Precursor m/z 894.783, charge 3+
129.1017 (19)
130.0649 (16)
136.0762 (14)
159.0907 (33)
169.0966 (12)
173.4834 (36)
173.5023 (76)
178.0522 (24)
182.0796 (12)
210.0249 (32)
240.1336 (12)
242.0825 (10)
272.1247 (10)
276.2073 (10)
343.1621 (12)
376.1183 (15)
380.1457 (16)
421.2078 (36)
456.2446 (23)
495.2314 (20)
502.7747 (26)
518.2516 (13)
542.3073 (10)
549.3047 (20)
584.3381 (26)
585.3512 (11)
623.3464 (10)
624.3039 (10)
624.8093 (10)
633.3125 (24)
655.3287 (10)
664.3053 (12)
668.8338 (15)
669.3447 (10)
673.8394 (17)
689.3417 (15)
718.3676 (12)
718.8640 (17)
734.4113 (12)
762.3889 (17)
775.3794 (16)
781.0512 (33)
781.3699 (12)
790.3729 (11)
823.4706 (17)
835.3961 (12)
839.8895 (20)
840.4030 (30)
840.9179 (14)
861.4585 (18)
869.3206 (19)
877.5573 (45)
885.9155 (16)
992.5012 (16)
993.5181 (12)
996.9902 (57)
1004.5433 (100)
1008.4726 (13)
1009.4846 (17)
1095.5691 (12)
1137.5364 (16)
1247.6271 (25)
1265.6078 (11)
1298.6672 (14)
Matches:
#1 DKNHPAVVMWSVANEPSSALKPAAY 0.90
Modified residues: none | Chemical formula: C120H184N32O36S | Intensity explained: 42% | Bond coverage: 11 of 24 | Species: Mus musculus | Stretches of unproven order: D1-H4, P5-V7, W10-S11, V12-A13, P16-L20, P22-A24
Peak labels: Imm-Y = 136.0762 | Imm-W = 159.0907 | y1 = 182.0796 | internal PAA = 240.1336 | internal PSS = 272.1247 | internal PSSA = 343.1621 | y4 = 421.2078 | internal PSSAL = 456.2446 | b4 = 495.2314 | y10^2+ = 502.7747 | y5 = 549.3047 | internal PSSALK = 584.3381 | b11-18^2+ = 624.3039 | b11-18^2+ isotope = 624.8093 | b11^2+ = 633.3125 | b12-18^2+ = 673.8394 | b13^2+ = 718.3676 | b13^2+ isotope = 718.8640 | b7 = 762.3889 | b14^2+ = 775.3794 | b8 = 861.4585 | b9 = 992.5012 | y10 = 1004.5433 | y12 = 1247.6271 | b11 = 1265.6078

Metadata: Sample: Mus musculus. Cells lysed in 4% sodium deoxycholate, reduced with DTT, alkylated with iodoacetamide, trypsin digested overnight, SDC removed by TFA precipitation, desalted on Oasis HLB µElution plate; LC-MS/MS on Orbitrap Fusion Lumos. Digested with trypsin. How were the spectra acquired? On Orbitrap Fusion Lumos, using HCD.